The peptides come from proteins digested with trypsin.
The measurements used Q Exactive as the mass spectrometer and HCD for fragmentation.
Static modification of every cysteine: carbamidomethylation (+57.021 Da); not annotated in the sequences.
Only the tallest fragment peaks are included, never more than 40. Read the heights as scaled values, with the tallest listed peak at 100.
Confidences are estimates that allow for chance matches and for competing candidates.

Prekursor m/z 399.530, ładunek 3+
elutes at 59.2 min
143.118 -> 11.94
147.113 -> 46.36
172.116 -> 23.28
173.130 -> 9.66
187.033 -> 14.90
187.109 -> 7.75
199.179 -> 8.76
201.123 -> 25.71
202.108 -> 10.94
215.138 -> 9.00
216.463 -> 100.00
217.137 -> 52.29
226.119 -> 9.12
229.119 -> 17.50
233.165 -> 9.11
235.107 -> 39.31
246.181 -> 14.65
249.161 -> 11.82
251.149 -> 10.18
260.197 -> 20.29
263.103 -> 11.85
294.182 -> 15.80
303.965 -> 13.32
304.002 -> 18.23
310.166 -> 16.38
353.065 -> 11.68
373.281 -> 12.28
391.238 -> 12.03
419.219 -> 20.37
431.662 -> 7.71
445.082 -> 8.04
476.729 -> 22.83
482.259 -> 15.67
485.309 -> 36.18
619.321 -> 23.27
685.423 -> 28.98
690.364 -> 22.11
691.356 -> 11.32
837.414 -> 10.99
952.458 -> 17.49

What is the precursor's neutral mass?
Computed: 1195.568 Da. Method: (m/z − 1.00728) × 3.

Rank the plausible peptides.
#1 MIDFAHSTFK: 99%

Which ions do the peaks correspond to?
{"147.113": "y1", "294.182": "y2", "482.259": "y4", "619.321": "y5", "310.166": "y5^2+", "690.364": "y6", "837.414": "y7", "419.219": "y7^2+", "952.458": "y8", "476.729": "y8^2+", "217.137": "a2"}

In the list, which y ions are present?
y1, y2, y4, y5, y6, y7 and y8.

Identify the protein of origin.
Kinase (IP6K1, Q0II95), residues 397 to 406.

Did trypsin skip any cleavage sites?
Count: 0.

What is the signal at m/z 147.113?
m/z 147.113 is assigned as y1, that is, the last residue (K), charge 1+.